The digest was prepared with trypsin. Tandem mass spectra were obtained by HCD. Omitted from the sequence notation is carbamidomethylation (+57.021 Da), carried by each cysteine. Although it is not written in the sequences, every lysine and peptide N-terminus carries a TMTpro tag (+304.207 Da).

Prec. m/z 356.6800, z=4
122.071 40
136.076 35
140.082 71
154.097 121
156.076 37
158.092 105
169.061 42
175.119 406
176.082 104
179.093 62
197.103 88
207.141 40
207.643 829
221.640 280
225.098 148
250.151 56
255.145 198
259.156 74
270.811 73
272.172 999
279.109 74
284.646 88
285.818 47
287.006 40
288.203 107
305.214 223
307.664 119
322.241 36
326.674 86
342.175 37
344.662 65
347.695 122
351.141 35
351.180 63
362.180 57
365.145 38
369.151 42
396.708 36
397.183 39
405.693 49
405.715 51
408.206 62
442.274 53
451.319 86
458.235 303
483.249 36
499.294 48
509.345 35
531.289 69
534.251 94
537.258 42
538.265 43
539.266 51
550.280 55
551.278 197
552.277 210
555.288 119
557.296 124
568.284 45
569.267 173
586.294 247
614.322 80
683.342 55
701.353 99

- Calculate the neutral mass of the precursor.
  It is 1422.691 Da, since (m/z − 1.00728) × 4 gives that value.

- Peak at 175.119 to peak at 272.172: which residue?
  The interval measures 97.053 and matches proline (P), residue mass 97.053.

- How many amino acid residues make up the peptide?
  It contains 10 residues.

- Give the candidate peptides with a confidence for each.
    HGN[Deamidated]SHQGEPR, 0.99

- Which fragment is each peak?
  175.119 is y1, 272.172 is y2, 458.235 is y4, 586.294 is y5, 362.180 is y6^2, 405.693 is y7^2, 442.274 is b1, 221.640 is b1^2, 499.294 is b2, 250.151 is b2^2, 614.322 is b3, 307.664 is b3^2, 701.353 is b4, 351.180 is b4^2, 158.092 is y1-NH3, 255.145 is y2-NH3, 568.284 is y5-H2O, 569.267 is y5-NH3, 284.646 is y5-H2O^2, 397.183 is y7-NH3^2, 683.342 is b4-H2O, 342.175 is b4-H2O^2, 197.103 is int(SH-CO), 225.098 is int(SH), 305.214 is intact tag

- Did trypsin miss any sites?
  No missed cleavages.